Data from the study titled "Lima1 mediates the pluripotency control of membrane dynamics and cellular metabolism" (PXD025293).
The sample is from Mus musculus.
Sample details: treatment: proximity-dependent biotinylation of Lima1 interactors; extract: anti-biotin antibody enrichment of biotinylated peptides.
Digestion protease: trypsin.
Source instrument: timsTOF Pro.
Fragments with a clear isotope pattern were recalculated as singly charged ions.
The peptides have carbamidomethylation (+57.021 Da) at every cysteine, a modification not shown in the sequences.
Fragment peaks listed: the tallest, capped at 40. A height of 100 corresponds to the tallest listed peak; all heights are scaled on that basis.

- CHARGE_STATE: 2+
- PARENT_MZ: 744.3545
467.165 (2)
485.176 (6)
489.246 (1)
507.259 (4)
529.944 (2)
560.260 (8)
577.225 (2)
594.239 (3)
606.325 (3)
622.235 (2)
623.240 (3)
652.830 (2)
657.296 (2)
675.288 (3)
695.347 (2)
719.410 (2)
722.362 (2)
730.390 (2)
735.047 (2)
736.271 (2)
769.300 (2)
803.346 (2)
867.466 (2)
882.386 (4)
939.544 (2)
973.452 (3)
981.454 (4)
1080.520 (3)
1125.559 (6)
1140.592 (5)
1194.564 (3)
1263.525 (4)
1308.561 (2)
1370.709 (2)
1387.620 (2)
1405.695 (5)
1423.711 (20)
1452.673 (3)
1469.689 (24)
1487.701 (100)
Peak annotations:
- 507.259: y4
- 606.325: y5 +V
- 719.410: y6 +L
- 1140.592: y9 +HHF
- 485.176: b3 +EW(diox)H
- 622.235: b4 +H
- 769.300: b5 +F
- 882.386: b6 +L
- 981.454: b7 +V
- 1080.520: b8 +V
- 1194.564: b9 +N
- 489.246: y4-H2O
- 467.165: b3-H2O
- 594.239: a4
- 1487.701: prec
Best match: EW(diox)HHFLVVNM(ox)K, 0.90
PTMs: dioxidation on W2 and oxidation on M10 | Elemental formula: C68H98N18O18S | Calculated monoisotopic mass: 1486.7027 Da | Precursor error: -5.6 ppm | Explained intensity: 58% | Cleavages seen: 8 of 10 | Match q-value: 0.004 | Residues the ladder does not order: E1-W2, M10-K11